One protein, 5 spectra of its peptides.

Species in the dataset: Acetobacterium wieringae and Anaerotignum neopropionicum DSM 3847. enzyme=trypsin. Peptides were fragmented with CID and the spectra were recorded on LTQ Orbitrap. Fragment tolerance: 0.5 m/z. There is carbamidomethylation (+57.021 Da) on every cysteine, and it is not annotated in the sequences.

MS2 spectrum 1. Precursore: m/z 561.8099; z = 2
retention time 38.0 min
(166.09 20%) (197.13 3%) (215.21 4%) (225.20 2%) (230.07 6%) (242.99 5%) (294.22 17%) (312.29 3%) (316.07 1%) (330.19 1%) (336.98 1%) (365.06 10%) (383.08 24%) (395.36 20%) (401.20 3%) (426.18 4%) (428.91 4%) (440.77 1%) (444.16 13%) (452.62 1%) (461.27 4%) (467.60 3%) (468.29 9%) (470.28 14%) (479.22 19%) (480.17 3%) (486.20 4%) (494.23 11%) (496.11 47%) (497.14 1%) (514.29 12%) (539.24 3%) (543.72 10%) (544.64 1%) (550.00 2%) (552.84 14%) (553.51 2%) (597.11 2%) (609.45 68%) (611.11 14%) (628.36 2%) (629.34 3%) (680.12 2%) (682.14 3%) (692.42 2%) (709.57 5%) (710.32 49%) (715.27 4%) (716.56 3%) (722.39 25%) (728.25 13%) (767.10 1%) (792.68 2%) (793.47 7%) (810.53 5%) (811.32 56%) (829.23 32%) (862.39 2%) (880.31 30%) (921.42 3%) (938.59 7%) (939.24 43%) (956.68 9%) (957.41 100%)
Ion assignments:
957.41: b9
609.45: y5
811.32: b8-H2O
710.32: b7-H2O
496.11: b5-H2O
829.23: b8
880.31: y8
722.39: y6
383.08: b4-H2O
166.09: y1
395.36: y3
479.22: b9²⁺
294.22: y2
552.84: prec-H2O²⁺
611.11: b6-H2O
728.25: b7
514.29: b5
494.23: y4
793.47: y7
242.99: b2
486.20: a5
215.21: a2
312.29: b3-H2O
629.34: b6
401.20: b4
497.14: b5-H2O M+1
Best hit: ELSAIDVTKF, probability 99%

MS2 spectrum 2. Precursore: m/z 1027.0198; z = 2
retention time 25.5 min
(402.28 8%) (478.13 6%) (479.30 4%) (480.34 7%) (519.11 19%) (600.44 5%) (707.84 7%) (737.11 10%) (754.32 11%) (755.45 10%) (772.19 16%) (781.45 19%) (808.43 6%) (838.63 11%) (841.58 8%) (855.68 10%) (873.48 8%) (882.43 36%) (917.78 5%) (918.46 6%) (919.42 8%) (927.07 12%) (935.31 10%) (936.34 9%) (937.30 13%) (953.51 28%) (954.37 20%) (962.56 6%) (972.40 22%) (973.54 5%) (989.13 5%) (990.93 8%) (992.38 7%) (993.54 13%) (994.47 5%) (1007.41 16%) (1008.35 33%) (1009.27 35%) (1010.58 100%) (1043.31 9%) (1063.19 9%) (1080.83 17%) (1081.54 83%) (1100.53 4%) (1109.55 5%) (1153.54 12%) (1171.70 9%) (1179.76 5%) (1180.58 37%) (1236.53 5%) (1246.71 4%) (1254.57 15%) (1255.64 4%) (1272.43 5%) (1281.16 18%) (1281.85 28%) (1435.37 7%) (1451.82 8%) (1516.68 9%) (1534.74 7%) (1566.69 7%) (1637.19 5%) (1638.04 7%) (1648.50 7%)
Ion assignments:
1010.58: y10
1081.54: y11
1180.58: y12
882.43: y8
953.51: y9
1281.85: y13
972.40: b10
954.37: y9 M+1
519.11: y5
781.45: y7
772.19: b8
1254.57: b14-H2O
993.54: y10-NH3
1153.54: b13-H2O
927.07: y19²⁺
754.32: b8-H2O
1516.68: b16-H2O
1171.70: b13
1043.31: b11
873.48: b9
1451.82: y15
1566.69: y16
1534.74: b16
992.38: y10-H2O
600.44: y6-H2O
994.47: y10-NH3 M+1
973.54: b10 M+1
1100.53: b12
Best hit: TVTNADGLTVAGATYVNNSGK, probability 99%

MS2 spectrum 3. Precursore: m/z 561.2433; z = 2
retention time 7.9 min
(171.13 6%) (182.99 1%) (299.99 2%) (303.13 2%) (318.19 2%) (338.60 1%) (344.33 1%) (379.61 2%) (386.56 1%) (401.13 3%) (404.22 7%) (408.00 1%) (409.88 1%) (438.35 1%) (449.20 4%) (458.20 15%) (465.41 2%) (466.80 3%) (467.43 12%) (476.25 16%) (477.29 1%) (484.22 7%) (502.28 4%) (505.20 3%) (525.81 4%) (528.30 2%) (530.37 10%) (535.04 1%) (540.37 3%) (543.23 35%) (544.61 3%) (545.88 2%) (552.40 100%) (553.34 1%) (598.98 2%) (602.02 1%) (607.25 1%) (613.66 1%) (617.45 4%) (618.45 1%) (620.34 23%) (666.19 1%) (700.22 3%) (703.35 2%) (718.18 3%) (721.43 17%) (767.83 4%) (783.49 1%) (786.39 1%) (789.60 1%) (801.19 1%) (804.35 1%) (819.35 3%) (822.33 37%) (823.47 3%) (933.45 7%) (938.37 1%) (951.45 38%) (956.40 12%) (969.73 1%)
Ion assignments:
552.40: prec-H2O²⁺
951.45: y8
822.33: y7
620.34: y5
721.43: y6
476.25: y8²⁺
956.40: b9
467.43: y8-H2O²⁺
404.22: y3
933.45: y8-H2O
484.22: b5-H2O
171.13: b2
525.81: y9²⁺
617.45: b6
502.28: b5
505.20: y4
401.13: b4
819.35: b8
700.22: b7-H2O
823.47: y7 M+1
303.13: y2
618.45: b6 M+1
Best hit: AVETTDTTHM(ox), probability 99%

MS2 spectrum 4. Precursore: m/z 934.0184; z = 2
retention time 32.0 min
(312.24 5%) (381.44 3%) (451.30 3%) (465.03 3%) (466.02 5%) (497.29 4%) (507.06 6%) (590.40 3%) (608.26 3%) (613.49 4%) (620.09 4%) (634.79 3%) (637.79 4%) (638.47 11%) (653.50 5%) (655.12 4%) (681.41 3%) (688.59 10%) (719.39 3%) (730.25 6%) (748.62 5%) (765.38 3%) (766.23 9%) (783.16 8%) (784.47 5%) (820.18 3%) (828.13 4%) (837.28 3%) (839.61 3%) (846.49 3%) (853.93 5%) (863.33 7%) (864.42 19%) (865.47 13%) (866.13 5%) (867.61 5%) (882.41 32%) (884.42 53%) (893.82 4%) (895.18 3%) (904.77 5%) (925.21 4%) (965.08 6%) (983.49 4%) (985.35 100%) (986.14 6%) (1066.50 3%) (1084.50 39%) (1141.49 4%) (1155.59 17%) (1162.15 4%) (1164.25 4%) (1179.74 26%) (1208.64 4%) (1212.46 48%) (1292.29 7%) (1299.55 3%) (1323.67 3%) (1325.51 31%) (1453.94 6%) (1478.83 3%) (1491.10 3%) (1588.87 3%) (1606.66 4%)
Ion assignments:
985.35: y9
884.42: y8
1212.46: y12
1084.50: y10
882.41: b10
1325.51: y13
1179.74: b13
864.42: b10-H2O
1155.59: y11
638.47: b7-NH3
688.59: y6
766.23: b9-NH3
783.16: b9
784.47: y16²⁺
983.49: b11
1606.66: b17
1066.50: y10-H2O
1588.87: b17-H2O
765.38: b9-H2O
Best hit: VLSNGALGAVTPVLQADNK, probability 99%

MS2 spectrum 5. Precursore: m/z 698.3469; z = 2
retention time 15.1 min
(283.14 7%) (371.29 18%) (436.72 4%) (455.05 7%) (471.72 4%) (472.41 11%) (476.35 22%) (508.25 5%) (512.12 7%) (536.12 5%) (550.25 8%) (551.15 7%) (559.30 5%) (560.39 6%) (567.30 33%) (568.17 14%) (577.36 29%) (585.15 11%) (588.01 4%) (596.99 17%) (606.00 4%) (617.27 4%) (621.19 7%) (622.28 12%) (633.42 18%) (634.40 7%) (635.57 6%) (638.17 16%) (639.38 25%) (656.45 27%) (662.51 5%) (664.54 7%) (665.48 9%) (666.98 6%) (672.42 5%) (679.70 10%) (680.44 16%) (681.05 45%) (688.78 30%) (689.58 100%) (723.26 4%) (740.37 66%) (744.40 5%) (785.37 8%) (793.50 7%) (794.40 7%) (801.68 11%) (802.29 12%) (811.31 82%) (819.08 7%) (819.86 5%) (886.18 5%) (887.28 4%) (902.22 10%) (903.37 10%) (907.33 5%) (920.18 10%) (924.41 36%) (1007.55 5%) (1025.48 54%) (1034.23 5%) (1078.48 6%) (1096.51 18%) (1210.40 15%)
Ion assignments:
689.58: prec-H2O²⁺
811.31: y7
740.37: y6
1025.48: y9
924.41: y8
567.30: b6-H2O
577.36: y5
656.45: b7
639.38: b7-NH3
476.35: y4
371.29: b4
1096.51: y10
596.99: y11-H2O²⁺
638.17: b7-H2O
1210.40: y11
568.17: b6-H2O M+1
802.29: b8-NH3
585.15: b6
472.41: b5
920.18: b9
283.14: b3-NH3
793.50: y7-H2O
455.05: b5-NH3
1078.48: y10-H2O
560.39: y5-NH3
559.30: y5-H2O
1007.55: y9-H2O
606.00: y11²⁺
723.26: y6-NH3
Best hit: NANATLAYTNTNK, probability 99%

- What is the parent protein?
  Clostridial hydrophobic W (FXB42_07820, A0A5D0WNU2, Acetobacterium wieringae).

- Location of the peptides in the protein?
  VLSNGALGAVTPVLQADNK (289-307), NANATLAYTNTNK (615-627), ELSAIDVTKF (809-818), TVTNADGLTVAGATYVNNSGK (819-839), AVETTDTTHM (900-909).

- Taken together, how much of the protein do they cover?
  Of 1113 residues, they cover 73 (7%).